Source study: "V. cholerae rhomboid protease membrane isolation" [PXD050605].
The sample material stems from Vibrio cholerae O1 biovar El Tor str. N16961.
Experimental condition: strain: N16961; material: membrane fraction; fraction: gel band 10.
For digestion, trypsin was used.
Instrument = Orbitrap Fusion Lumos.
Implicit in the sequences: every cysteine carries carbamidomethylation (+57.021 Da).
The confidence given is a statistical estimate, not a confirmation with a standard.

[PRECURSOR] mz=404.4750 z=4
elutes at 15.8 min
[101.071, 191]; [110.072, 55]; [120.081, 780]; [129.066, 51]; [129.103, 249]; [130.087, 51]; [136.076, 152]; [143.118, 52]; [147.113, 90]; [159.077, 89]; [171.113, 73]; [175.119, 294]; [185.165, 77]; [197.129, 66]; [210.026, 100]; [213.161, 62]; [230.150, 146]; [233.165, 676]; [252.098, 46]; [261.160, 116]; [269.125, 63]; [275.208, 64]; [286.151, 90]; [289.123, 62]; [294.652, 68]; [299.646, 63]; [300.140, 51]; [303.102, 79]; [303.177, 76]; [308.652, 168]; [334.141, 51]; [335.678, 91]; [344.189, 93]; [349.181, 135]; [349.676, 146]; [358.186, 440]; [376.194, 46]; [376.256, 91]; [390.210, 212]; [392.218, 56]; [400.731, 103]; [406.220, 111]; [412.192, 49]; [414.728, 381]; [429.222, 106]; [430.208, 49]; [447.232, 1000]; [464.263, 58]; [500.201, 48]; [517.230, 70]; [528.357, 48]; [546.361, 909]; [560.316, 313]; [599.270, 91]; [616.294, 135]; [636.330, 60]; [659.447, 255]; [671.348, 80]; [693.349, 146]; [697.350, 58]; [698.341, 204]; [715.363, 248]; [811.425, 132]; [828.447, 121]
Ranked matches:
  QGHGHVVIVQIGSQR: almost certain
Mods: none | Calculated monoisotopic mass: 1613.8750 Da | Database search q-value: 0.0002 | Source protein: Chemotaxis protein CheA (VC_2063, Q9KQD7) | Protein positions: 712-726 | Organism: Vibrio cholerae | Observed mass: 1613.871 Da | Order not shown by the fragments: Q1-H5
Peak identities:
ion	m/z
y4	447.232
b7^2+	358.186
b8^2+	414.728
y5	560.316
y1	175.119
b7	715.363
y3	390.210
b7-NH3	698.341
a1	101.071
b6^2+	308.652
b7-NH3^2+	349.676
b6	616.294
b7-H2O^2+	349.181
b8-NH3	811.425
b8	828.447
y4-H2O	429.222
b6-NH3	599.270
y2-NH3	286.151
y6-NH3	671.348
int. VI-CO	185.165
y2	303.177
int. IG	171.113
b5	517.230
b6-H2O^2+	299.646
int. VI	213.161
b9^2+	464.263
b7-H2O	697.350
H immonium	110.072
int. IG-CO	143.118
b6-NH3^2+	300.140
y4-NH3	430.208
b5-NH3	500.201